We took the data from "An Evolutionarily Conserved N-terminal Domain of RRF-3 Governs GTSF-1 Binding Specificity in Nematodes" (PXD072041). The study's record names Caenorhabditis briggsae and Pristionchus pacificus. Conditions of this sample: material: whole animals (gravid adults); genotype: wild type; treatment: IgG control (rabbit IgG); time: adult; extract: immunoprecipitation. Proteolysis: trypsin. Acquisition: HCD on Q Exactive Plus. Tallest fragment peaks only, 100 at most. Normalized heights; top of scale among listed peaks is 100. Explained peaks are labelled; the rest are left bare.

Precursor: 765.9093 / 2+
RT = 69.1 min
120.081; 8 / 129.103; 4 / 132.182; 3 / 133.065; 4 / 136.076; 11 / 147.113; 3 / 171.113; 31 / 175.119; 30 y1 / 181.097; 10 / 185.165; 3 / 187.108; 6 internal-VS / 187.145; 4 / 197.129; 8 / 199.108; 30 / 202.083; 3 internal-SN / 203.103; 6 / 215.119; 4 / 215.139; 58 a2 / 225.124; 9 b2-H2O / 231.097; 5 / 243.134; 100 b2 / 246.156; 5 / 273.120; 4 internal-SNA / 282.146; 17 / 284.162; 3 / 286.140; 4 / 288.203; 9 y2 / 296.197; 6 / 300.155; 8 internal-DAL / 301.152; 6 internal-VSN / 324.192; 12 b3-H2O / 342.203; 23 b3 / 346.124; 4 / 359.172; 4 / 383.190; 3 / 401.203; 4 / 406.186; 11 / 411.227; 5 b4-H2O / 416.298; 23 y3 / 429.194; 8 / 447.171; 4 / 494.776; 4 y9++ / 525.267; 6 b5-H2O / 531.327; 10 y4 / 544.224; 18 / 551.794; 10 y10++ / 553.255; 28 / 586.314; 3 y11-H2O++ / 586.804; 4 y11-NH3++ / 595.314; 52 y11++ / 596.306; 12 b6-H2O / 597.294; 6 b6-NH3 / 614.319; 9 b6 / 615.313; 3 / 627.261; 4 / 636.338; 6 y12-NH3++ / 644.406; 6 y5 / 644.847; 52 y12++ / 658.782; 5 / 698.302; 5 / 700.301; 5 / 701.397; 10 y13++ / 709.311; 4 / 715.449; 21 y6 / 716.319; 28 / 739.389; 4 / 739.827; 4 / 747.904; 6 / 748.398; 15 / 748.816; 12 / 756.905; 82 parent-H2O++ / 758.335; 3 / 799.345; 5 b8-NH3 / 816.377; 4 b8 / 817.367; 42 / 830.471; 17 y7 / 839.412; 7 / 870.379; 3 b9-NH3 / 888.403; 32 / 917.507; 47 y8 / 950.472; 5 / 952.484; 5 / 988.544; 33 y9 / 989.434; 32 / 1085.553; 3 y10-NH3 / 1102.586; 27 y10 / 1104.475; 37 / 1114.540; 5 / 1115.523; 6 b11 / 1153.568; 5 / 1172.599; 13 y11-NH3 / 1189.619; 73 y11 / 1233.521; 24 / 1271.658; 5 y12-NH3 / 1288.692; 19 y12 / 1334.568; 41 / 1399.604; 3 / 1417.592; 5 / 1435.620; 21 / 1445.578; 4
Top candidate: ELVSNASDALDKIR
Reliability: very high
Formula: C64H111N19O24
Calculated monoisotopic mass: 1529.8049 Da
Precursor mass error: -0.6 ppm
Cleavages seen: 13 of 13
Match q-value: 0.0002
Protein: Heat shock protein 90 (WBGene00107635, A0A8R1YC69)
Taxon: Pristionchus pacificus
Neutral mass: 1529.804 Da
Order taken from the database: none